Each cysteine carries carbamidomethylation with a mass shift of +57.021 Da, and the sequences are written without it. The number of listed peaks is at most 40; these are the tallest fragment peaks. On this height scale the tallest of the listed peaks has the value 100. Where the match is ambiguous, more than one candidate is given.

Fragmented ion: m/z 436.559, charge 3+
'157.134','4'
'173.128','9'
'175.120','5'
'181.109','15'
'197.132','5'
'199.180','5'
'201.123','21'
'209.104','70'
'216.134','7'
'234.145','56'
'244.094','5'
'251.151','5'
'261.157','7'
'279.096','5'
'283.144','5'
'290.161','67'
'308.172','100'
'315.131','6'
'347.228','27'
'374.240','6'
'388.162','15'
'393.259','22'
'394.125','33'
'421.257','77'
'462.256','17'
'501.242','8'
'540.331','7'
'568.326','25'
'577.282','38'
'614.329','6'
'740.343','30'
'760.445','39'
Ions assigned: 173.128 [internal-LS-CO]; 181.109 [a2]; 201.123 [internal-LS]; 209.104 [b2]; 216.134 [y2-H2O]; 234.145 [y2]; 279.096 [internal-YD]; 290.161 [b3-H2O]; 308.172 [b3]; 347.228 [y3]; 393.259 [a4]; 394.125 [internal-YDD]; 421.257 [b4]; 462.256 [y4]; 540.331 [a5]; 568.326 [b5]; 577.282 [y5]; 740.343 [y6]
Possible sequences:
  HAVIFYDDLSK, 99%
Modifications: none; Chemical formula: C61H90N14O18; Explained intensity: 84%; Backbone bonds with an ion: 8 of 10; Observed mass: 1306.655 Da

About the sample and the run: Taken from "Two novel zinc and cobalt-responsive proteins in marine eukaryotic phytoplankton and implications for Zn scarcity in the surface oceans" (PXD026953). Sample details: organism: Thalassiosira pseudonana; strain: CCMP1335; material: whole cells; treatment: cobalt added (no zinc); time: log phase; medium: EDTA-buffered trace metal seawater medium. Digestion protease: trypsin. Tandem mass spectra were obtained on Q Exactive.